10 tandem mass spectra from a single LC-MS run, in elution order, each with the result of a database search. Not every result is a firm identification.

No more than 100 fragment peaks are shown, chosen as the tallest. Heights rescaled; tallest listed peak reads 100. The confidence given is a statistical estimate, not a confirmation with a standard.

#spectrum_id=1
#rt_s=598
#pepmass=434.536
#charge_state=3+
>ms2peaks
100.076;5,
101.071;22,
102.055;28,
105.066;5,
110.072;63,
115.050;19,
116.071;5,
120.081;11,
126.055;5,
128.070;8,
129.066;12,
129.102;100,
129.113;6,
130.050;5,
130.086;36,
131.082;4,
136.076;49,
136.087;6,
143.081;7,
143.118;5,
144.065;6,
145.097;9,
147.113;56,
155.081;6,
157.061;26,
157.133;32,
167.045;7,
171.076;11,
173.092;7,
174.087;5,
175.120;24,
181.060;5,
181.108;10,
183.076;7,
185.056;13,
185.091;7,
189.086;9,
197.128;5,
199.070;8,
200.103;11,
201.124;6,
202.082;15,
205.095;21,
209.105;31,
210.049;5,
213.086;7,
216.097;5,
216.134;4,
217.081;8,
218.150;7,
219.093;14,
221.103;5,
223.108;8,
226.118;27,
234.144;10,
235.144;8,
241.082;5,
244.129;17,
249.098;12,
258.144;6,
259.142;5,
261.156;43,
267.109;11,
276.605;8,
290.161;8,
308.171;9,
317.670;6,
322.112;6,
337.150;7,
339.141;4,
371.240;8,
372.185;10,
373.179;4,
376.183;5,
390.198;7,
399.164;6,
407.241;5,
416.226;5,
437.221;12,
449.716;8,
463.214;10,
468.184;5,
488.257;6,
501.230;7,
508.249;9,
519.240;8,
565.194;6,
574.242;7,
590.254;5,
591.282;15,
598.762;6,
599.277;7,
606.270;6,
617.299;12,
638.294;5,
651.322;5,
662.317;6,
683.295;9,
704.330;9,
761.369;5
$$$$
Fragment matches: y1+ 147.113 | y2+ 261.156 | y2++ 131.082 | y3+ 390.198 | y4+ 519.240 | y6+ 761.369 | y7++ 449.716 | b2+ 202.082 | y1-H2O+ 129.102 | y1-NH3+ 130.086 | y2-NH3+ 244.129 | y3-H2O+ 372.185 | y4-H2O+ 501.230 | y10-NH3++ 598.762 | b2-NH3+ 185.056 | a2+ 174.087 | internal SNH 339.141 | internal SNHE 468.184 | imm. E 102.055 | imm. H 110.072
Sequence: SNSNHEIEENK with an M+1 precursor
Posterior probability: 90%
Molecular formula: C51H81N17O23
Calculated monoisotopic mass: 1299.5691 Da

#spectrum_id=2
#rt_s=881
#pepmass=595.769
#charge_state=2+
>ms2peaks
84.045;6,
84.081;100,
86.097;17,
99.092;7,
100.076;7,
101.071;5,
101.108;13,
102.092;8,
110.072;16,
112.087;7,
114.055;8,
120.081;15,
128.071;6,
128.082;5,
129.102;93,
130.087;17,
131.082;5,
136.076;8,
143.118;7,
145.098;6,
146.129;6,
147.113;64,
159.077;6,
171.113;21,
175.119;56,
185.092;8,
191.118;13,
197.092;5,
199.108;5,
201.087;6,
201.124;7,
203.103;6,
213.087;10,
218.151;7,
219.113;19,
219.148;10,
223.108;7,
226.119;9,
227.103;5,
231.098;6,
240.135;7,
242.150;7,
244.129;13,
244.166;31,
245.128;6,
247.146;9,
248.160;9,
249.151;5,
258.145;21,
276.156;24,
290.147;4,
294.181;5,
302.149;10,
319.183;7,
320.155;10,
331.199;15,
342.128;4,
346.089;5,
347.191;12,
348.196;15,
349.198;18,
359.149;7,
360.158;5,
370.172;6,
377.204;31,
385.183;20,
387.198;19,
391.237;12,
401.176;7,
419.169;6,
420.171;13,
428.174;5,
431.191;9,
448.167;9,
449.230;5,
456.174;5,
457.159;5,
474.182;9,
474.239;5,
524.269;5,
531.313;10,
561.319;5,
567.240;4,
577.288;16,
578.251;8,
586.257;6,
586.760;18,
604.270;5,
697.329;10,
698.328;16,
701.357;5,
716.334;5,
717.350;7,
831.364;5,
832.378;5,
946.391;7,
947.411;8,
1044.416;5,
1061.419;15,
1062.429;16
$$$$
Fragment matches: no ion series assigned
Sequence: no peptide assigned

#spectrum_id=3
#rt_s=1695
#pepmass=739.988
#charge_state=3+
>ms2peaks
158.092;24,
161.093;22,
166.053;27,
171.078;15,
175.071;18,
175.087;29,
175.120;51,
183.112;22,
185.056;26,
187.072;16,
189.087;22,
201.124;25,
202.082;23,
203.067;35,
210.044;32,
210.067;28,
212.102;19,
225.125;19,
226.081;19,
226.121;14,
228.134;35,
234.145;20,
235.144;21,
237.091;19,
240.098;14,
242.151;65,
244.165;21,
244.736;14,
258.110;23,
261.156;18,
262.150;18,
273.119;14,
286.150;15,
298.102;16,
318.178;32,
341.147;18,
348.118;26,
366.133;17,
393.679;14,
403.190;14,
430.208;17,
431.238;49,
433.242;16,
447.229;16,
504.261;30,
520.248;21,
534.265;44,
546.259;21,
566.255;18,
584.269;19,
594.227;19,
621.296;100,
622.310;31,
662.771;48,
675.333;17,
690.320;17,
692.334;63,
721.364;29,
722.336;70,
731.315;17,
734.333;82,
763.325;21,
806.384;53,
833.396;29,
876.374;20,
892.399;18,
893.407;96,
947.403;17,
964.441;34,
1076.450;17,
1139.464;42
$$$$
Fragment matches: y1+ 175.120 | y2+ 262.150 | y4+ 447.229 | y5+ 534.265 | y6+ 621.296 | y7+ 692.334 | y8+ 806.384 | y9+ 893.407 | y10+ 964.441 | b2+ 189.087 | b7+ 763.325 | b10+ 1139.464 | b12++ 662.771 | y1-NH3+ 158.092 | y4-NH3+ 430.208 | y9-NH3+ 876.374 | y10-NH3+ 947.403 | b2-H2O+ 171.078 | a2+ 161.093 | internal NAS 273.119
Sequence: STTDRSDFNDNASNASSNASR with an M+1 precursor
Posterior probability: 99%
Molecular formula: C84H133N31O40
Calculated monoisotopic mass: 2215.9326 Da

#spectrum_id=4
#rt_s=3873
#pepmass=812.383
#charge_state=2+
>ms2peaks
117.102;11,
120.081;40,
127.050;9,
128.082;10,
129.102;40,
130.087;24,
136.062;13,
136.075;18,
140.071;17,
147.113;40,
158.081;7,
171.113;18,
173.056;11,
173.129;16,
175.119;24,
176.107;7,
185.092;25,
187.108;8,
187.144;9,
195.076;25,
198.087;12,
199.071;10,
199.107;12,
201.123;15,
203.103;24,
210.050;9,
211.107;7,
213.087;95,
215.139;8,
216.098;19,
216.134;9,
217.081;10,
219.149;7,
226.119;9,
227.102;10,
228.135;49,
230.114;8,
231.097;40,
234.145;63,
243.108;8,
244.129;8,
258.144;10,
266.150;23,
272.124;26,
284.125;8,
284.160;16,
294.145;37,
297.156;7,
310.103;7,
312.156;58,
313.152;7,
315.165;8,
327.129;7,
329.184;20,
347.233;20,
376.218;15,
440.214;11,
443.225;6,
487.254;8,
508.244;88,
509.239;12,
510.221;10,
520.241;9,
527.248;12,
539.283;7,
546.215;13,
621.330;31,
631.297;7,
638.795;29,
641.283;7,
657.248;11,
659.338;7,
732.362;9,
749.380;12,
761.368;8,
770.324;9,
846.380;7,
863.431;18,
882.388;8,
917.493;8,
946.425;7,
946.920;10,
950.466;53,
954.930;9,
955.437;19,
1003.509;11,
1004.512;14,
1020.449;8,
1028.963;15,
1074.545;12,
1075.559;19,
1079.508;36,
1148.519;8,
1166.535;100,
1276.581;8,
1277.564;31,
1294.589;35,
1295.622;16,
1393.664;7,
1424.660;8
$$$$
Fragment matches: no ion series assigned
Sequence: unidentified

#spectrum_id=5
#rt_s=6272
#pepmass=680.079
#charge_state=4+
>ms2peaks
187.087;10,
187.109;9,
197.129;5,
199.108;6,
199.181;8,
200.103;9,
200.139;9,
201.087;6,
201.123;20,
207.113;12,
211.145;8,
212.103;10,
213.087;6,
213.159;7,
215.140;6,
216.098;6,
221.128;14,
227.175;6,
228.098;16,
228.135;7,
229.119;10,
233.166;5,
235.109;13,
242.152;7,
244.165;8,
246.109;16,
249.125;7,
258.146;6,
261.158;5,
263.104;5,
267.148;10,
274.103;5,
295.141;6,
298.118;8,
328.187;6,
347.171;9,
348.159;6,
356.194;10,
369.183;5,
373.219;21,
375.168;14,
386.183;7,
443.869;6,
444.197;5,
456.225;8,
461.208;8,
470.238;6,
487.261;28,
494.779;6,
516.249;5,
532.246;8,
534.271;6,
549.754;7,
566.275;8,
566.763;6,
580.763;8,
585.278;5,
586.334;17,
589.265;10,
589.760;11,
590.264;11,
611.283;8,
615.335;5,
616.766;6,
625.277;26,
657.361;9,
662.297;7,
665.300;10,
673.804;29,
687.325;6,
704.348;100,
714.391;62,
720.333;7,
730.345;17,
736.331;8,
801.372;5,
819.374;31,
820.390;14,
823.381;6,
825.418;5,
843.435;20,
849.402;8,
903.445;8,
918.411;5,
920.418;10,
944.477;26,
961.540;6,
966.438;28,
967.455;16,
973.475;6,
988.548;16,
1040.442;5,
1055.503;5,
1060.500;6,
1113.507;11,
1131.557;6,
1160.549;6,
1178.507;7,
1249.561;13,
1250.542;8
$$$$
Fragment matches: y3+ 373.219 | y4+ 487.261 | y5+ 586.334 | y6+ 657.361 | y7+ 714.391 | y8+ 843.435 | y9+ 944.477 | b2+ 249.125 | b3+ 386.183 | b5+ 662.297 | b8++ 532.246 | b9+ 1178.507 | b9++ 589.760 | b10+ 1249.561 | b10++ 625.277 | b11++ 673.804 | b12++ 730.345 | b13++ 823.381 | y3-NH3+ 356.194 | y4-NH3+ 470.238 | y8-H2O+ 825.418 | y10-NH3+ 1055.503 | b7-NH3+ 918.411 | b9-H2O++ 580.763 | b10-NH3++ 616.766 | b11-NH3++ 665.300 | a2+ 221.128 | internal GAV 228.135 | b9++ isotope 590.264
Sequence: FTHFEK(cm)SQDAPIWQTEGAVNPTR
Posterior probability: 70%

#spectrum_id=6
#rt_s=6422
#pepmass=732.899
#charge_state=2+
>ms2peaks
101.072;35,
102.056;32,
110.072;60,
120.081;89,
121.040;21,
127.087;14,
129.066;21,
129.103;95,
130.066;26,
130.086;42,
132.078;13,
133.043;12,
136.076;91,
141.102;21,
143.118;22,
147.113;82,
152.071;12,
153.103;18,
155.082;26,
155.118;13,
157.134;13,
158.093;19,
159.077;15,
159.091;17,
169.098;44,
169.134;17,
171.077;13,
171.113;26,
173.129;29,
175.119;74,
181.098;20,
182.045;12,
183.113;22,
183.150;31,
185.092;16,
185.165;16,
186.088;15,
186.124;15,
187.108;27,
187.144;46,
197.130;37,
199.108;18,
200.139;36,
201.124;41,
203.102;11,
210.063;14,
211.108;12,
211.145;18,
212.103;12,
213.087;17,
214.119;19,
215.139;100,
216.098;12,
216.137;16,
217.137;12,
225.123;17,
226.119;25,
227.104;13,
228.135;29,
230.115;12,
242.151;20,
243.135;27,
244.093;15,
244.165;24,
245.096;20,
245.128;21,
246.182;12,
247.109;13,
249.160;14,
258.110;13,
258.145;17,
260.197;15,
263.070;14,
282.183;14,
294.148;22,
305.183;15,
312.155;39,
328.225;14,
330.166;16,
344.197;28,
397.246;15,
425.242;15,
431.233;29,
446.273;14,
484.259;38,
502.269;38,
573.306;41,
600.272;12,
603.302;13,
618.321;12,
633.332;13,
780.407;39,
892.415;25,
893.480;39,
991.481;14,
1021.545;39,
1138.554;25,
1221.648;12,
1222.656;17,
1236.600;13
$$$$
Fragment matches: y1+ 147.113 | y5+ 633.332 | y6+ 780.407 | y7+ 893.480 | y8+ 1021.545 | y10+ 1221.648 | b2+ 243.135 | b3+ 330.166 | y1-H2O+ 129.103 | y1-NH3+ 130.086 | y4-NH3+ 502.269 | b2-H2O+ 225.123 | b3-H2O+ 312.155 | b4-H2O+ 425.242 | a1+ 102.056 | a2+ 215.139 | imm. Q 101.072 | imm. F 120.081 | y10+ isotope 1222.656
Sequence: ELSLQIFNESRK with an M+1 precursor
Posterior probability: 99%
Molecular formula: C64H106N18O21
Calculated monoisotopic mass: 1462.7780 Da

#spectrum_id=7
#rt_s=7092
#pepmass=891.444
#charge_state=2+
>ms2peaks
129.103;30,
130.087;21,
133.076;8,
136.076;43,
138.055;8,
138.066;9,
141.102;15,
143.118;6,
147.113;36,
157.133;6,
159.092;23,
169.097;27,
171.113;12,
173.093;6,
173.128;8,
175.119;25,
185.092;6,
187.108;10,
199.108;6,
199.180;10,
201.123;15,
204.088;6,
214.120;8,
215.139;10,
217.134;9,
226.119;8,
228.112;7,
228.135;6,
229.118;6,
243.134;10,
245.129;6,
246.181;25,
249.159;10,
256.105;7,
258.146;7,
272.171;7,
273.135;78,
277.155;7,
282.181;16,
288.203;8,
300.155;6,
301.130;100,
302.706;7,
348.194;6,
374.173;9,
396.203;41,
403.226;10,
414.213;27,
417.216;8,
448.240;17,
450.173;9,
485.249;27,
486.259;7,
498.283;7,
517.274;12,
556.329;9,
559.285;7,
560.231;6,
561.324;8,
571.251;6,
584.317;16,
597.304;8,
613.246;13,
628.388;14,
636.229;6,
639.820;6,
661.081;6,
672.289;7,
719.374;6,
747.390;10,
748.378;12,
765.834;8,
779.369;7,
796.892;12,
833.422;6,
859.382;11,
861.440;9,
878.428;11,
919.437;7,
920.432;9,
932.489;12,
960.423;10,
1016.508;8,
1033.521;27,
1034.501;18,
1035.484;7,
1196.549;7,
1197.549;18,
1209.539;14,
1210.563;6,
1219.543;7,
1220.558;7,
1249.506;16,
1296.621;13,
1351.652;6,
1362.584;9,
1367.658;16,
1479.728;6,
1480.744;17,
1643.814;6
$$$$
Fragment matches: y1+ 147.113 | y2+ 246.181 | y4+ 448.240 | y5+ 561.324 | y7+ 861.440 | y10+ 1196.549 | y13+ 1479.728 | b2+ 301.130 | b3+ 414.213 | b4+ 485.249 | b5+ 584.317 | b6+ 747.390 | b8+ 919.437 | b10+ 1219.543 | y1-H2O+ 129.103 | y1-NH3+ 130.087 | b3-H2O+ 396.203 | a2+ 273.135 | internal YIA 348.194 | imm. Y 136.076 | imm. W 159.092 | b8+ isotope 920.432 | y10+ isotope 1197.549 | y13+ isotope 1480.744
Sequence: HYIAVYGDNWISDVK with an M+2 precursor
Posterior probability: 99%
Molecular formula: C83H118N20O24
Calculated monoisotopic mass: 1778.8628 Da

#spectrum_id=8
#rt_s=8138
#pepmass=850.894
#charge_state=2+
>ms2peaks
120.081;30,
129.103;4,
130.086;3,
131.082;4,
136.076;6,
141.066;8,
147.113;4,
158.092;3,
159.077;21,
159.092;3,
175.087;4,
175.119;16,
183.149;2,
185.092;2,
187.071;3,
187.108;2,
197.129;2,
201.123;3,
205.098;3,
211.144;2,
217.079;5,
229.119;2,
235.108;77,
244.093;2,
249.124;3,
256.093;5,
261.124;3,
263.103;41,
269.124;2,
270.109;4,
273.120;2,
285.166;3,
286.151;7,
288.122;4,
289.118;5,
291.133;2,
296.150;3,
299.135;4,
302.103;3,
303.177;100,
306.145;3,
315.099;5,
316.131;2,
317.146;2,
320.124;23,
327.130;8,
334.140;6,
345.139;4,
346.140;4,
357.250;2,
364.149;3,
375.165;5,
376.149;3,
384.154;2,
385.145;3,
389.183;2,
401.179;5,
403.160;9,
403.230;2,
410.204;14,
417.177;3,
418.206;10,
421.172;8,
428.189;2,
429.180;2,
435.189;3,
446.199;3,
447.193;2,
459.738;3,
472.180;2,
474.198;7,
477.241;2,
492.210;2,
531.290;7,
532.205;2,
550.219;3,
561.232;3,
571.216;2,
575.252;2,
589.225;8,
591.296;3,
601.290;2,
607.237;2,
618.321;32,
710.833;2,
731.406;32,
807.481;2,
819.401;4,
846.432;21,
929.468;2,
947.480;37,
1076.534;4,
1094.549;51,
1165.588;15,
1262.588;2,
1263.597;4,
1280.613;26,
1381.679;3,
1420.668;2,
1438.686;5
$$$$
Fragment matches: y1+ 175.119 | y2+ 303.177 | y3+ 418.206 | y4+ 531.290 | y5+ 618.321 | y6+ 731.406 | y7+ 846.432 | y8+ 947.480 | y9+ 1094.549 | y10+ 1165.588 | y11+ 1280.613 | y13+ 1438.686 | b2+ 263.103 | b3+ 320.124 | b4+ 421.172 | b6+ 607.237 | y1-NH3+ 158.092 | y2-H2O+ 285.166 | y2-NH3+ 286.151 | y3-NH3+ 401.179 | y5-NH3+ 601.290 | y8-H2O+ 929.468 | y9-H2O+ 1076.534 | y11-NH3+ 1263.597 | y13-H2O+ 1420.668 | y13-H2O++ 710.833 | b4-H2O+ 403.160 | b6-H2O+ 589.225 | a2+ 235.108 | internal GT-CO 131.082 | internal GT-H2O 141.066 | internal GT 159.077 | internal N(deam)A 187.071 | internal IS 201.123 | internal FG 205.098 | internal DI 229.119 | internal DQ 244.093 | internal FT 249.124 | internal TN(deam)A-H2O 270.109 | internal TN(deam)A 288.122 | internal FGT 306.145 | internal N(deam)AF 334.140 | internal GTN(deam)A 345.139 | internal FTD-H2O 346.140 | internal FTD 364.149 | internal TN(deam)AF 435.189 | imm. F 120.081
Sequence: DFGTN(deam)AFTDISLDQR
Posterior probability: 99%
Molecular formula: C73H109N19O28
Calculated monoisotopic mass: 1699.7689 Da

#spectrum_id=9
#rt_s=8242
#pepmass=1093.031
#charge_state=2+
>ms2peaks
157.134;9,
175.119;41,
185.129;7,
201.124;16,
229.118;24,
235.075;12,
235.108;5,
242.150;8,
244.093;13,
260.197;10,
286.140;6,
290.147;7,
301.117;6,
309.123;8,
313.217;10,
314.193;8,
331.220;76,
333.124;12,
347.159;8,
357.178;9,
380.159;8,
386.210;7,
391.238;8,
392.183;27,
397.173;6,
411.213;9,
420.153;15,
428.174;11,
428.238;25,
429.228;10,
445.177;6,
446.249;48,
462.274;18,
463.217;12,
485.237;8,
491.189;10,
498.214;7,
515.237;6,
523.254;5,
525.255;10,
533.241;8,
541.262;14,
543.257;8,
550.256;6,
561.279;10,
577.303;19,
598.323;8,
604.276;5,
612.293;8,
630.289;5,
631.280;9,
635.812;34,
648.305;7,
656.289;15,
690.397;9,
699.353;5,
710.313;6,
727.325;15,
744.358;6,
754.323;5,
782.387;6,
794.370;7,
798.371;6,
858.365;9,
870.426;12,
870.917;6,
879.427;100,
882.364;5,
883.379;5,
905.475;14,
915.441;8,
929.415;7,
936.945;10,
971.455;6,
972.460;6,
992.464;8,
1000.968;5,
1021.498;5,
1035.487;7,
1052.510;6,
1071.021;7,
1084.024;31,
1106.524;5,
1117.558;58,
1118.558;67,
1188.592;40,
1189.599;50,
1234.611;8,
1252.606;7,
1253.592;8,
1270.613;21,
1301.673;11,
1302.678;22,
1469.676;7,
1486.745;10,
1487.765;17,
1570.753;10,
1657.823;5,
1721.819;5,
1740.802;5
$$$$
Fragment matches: y1+ 175.119 | y2+ 331.220 | y3+ 446.249 | y4+ 561.279 | y5+ 648.305 | y9+ 1052.510 | y11+ 1270.613 | y11++ 635.812 | y14++ 794.370 | y16++ 879.427 | y17++ 936.945 | y18++ 1000.968 | b2+ 185.129 | b5+ 485.237 | b6+ 598.323 | b9+ 915.441 | y2-NH3+ 314.193 | y3-H2O+ 428.238 | y4-H2O+ 543.257 | y5-H2O+ 630.289 | y5-NH3+ 631.280 | y6-NH3+ 744.358 | y9-NH3+ 1035.487 | y10-NH3+ 1106.524 | y11-H2O+ 1252.606 | y11-NH3+ 1253.592 | y13-NH3+ 1469.676 | y16-NH3+ 1740.802 | y16-H2O++ 870.426 | y16-NH3++ 870.917 | y18-NH3++ 992.464 | b17-H2O+ 1721.819 | a2+ 157.134 | precursor-H2O++ 1084.024 | internal IS 201.124 | internal LQ 242.150 | internal QD 244.093 | internal DGL 286.140 | internal QDG 301.117 | internal LQD 357.178 | internal FISN(deam) 463.217
Sequence: ALQDGLTTDFASGFISN(deam)DRR
Posterior probability: 99%
Molecular formula: C93H145N27O34
Calculated monoisotopic mass: 2184.0447 Da

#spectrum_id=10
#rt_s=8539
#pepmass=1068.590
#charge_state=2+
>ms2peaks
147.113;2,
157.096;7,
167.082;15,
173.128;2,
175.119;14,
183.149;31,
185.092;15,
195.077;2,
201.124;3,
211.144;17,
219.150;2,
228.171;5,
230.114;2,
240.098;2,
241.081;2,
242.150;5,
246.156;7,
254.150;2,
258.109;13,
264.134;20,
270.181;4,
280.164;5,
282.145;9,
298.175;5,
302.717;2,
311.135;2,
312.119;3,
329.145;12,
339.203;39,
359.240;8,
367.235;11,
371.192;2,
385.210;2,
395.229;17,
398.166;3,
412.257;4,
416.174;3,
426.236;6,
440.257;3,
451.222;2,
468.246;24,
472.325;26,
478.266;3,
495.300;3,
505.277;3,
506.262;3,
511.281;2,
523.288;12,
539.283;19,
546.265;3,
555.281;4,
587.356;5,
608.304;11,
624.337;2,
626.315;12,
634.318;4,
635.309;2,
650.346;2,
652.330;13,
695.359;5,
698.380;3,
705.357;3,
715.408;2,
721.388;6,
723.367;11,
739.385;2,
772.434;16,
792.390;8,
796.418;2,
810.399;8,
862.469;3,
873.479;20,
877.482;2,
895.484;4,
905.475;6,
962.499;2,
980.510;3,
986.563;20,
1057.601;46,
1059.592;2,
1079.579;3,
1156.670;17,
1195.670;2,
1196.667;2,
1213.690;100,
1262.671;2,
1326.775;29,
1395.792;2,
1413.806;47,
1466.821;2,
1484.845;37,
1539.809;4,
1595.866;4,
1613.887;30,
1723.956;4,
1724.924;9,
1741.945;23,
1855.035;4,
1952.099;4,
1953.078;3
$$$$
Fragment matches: y1+ 175.119 | y2+ 246.156 | y3+ 359.240 | y4+ 472.325 | y5+ 587.356 | y6+ 715.408 | y7+ 772.434 | y8+ 873.479 | y9+ 986.563 | y10+ 1057.601 | y11+ 1156.670 | y12+ 1213.690 | y13+ 1326.775 | y14+ 1413.806 | y15+ 1484.845 | y16+ 1613.887 | y17+ 1741.945 | y18+ 1855.035 | y19+ 1952.099 | b2+ 185.092 | b3+ 282.145 | b4+ 395.229 | b5+ 523.288 | b6+ 652.330 | b7+ 723.367 | b8+ 810.399 | b10+ 980.510 | b11+ 1079.579 | y6-NH3+ 698.380 | y12-H2O+ 1195.670 | y12-NH3+ 1196.667 | y14-H2O+ 1395.792 | y15-H2O+ 1466.821 | y16-H2O+ 1595.866 | y17-NH3+ 1724.924 | y17-H2O++ 862.469 | b2-H2O+ 167.082 | b3-H2O+ 264.134 | b5-H2O+ 505.277 | b5-NH3+ 506.262 | b6-H2O+ 634.318 | b6-NH3+ 635.309 | b7-H2O+ 705.357 | b8-H2O+ 792.390 | b9-H2O+ 905.475 | b10-H2O+ 962.499 | a2+ 157.096 | a3+ 254.150 | a4+ 367.235 | a6+ 624.337 | internal SI-CO 173.128 | internal PI-CO 183.149 | internal SI 201.124 | internal PI 211.144 | internal QE-CO 230.114 | internal QE-H2O 240.098 | internal IQ 242.150 | internal QE 258.109 | internal IGV 270.181 | internal SPI-H2O 280.164 | internal SPI 298.175 | internal QEA-H2O 311.135 | internal QEA 329.145 | internal PIQ 339.203 | internal IQE 371.192 | internal SPIQ 426.236 | internal PIQE 468.246 | internal PIQEA 539.283 | internal PIQEAS 626.315
Sequence: PSPIQEASIGVALTGQDILAR
Posterior probability: 99%
Molecular formula: C93H158N26O31
Calculated monoisotopic mass: 2135.1586 Da

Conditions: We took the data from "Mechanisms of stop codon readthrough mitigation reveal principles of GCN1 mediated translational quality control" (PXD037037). The study covers Caenorhabditis elegans and Homo sapiens. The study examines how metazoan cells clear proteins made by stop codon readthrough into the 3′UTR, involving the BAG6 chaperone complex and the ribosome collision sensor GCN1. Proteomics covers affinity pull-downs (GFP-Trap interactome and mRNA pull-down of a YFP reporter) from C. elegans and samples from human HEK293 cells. Proteins were digested with trypsin. Tandem mass spectra were obtained on Q Exactive HF by means of HCD fragmentation.